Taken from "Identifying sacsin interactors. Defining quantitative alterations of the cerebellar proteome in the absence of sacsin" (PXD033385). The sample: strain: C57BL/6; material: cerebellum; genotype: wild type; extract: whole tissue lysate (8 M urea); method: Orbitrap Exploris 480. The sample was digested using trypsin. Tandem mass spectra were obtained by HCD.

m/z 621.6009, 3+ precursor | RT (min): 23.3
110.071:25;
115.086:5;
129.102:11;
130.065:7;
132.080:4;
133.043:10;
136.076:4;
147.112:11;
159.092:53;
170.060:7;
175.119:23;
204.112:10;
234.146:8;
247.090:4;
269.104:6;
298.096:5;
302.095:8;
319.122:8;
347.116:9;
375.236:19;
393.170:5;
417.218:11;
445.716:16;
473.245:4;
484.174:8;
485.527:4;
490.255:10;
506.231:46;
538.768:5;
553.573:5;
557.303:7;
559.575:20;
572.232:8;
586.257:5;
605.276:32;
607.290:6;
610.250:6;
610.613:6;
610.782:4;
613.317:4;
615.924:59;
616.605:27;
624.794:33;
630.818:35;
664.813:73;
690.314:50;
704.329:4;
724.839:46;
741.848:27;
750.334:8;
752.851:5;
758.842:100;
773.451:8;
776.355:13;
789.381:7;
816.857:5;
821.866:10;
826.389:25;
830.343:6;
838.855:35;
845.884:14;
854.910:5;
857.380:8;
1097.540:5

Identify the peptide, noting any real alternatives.
WC[Carbamidomethyl]HMTQEERDDSLR
Reliability: 99%

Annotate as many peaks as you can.
110.071	H immonium
133.043	C(cam) immonium
159.092	W immonium
175.119	y1
269.104	int. HM
298.096	int. C[Carbamidomethyl]H
319.122	a2
347.116	b2
375.236	y3
445.716	y7 2+
484.174	b3
490.255	y4
506.231	y12 3+
559.575	y13 3+
615.924	precursor-NH3 3+
624.794	y10 2+
690.314	y11 2+
750.334	y12-NH3 2+
758.842	y12 2+
830.343	y13-NH3 2+
838.855	y13 2+